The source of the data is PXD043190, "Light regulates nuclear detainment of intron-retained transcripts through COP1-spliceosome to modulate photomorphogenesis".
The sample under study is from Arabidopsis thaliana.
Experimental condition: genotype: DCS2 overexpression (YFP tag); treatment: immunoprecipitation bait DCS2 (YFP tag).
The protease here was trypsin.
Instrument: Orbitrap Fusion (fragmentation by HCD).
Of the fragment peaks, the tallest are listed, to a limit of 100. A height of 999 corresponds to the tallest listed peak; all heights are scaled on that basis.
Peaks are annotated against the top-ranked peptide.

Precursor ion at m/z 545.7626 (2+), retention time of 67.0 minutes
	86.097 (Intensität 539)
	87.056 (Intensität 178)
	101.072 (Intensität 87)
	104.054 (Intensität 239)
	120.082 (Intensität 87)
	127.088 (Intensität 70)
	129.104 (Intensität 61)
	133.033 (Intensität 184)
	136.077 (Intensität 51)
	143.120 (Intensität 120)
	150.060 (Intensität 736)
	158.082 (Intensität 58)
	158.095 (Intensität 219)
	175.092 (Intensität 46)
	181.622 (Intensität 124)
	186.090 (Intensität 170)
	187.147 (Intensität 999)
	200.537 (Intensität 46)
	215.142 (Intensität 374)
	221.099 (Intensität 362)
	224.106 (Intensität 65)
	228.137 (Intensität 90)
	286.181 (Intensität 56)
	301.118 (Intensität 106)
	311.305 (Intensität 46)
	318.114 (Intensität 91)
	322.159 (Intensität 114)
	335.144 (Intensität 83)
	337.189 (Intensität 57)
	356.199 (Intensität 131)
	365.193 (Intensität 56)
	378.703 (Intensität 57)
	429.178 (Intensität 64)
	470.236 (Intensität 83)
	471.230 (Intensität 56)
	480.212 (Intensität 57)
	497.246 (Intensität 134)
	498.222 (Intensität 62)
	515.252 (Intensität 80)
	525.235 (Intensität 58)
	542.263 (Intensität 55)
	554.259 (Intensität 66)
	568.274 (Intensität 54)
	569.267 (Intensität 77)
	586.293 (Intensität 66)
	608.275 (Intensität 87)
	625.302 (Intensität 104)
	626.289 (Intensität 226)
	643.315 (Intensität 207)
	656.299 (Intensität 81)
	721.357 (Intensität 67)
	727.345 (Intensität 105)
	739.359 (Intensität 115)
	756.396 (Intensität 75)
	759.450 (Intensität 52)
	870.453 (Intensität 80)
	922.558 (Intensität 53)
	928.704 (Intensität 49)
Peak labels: y1 = 150.060 | y2 = 221.099 | y3 = 335.144 | b2 = 215.142 | b3 = 286.181 | b5 = 515.252 | b6 = 586.293 | b7 = 643.315 | b8 = 756.396 | b9 = 870.453 | y3-17 = 318.114 | b5-18 = 497.246 | b5-17 = 498.222 | b6-18 = 568.274 | b6-17 = 569.267 | b7-18 = 625.302 | b7-17 = 626.289 | a2 = 187.147 | int. NA-28 = 158.095 | int. NA = 186.090 | int. LN = 228.137 | int. ADN = 301.118 | int. NAGL = 356.199 | L/I immonium = 86.097 | N immonium = 87.056 | M immonium = 104.054
Suggested sequence: TLADNAGLNAM
Conf.: 99%
Modifications: none; Calculated mass: 1089.5125 Da; Error: -1.7 ppm; Explained intensity: 70%; Bonds covered: 8 of 10; Source protein: T-complex protein 1 subunit theta (CCT8, Q94K05); Position in protein: 454-464; Cleavage: one end was not made by the enzyme